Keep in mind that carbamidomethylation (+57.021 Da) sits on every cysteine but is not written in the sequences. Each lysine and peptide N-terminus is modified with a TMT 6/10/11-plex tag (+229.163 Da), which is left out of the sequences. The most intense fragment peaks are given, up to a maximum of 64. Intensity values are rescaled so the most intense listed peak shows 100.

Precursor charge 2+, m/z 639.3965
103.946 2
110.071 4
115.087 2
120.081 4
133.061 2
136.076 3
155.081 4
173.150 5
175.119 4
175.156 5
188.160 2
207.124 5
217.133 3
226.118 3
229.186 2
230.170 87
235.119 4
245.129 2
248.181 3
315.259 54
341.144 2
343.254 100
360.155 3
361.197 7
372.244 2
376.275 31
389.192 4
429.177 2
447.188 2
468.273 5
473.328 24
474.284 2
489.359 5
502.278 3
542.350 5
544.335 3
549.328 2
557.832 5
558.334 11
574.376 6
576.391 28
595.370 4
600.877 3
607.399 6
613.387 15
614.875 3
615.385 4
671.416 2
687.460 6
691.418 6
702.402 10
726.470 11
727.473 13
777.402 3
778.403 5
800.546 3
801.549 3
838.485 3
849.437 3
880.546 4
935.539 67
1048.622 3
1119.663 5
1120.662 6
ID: LPFDSLK
ID confidence: moderate, 70%
Other contenders: IPFDSIK - very low, 30%
These differ only by I and L, which have the same mass.
Observed mass: 1276.778 Da
Peak identities for the leading candidate: 120.081 [Imm-F], 217.133 [int PF-CO], 230.170 [whole tag], 245.129 [int PF], 315.259 [a1], 343.254 [b1], 360.155 [int PFD], 376.275 [y1], 447.188 [int PFDS], 468.273 [y6²⁺], 489.359 [y2], 576.391 [y3], 691.418 [y4], 702.402 [b4], 838.485 [y5], 935.539 [y6]
Further peaks fit a co-eluting peptide: LGAAAIPGPHLLTPK, 3+, precursor 638.74. Ions: 473.328 [y2], 542.350 [b4], 574.376 [y3], 613.387 [b5], 687.460 [y4], 726.470 [b6], 800.546 [y5], 880.546 [b8]

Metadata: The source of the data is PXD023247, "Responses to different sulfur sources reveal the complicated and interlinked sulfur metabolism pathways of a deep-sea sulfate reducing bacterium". Sample origin: Oceanidesulfovibrio marinus. Sample details: run type: fraction series; strain: CS1; material: cells. Proteins were digested with trypsin. The fragmentation method was HCD, and the measurements were made on Q Exactive Plus.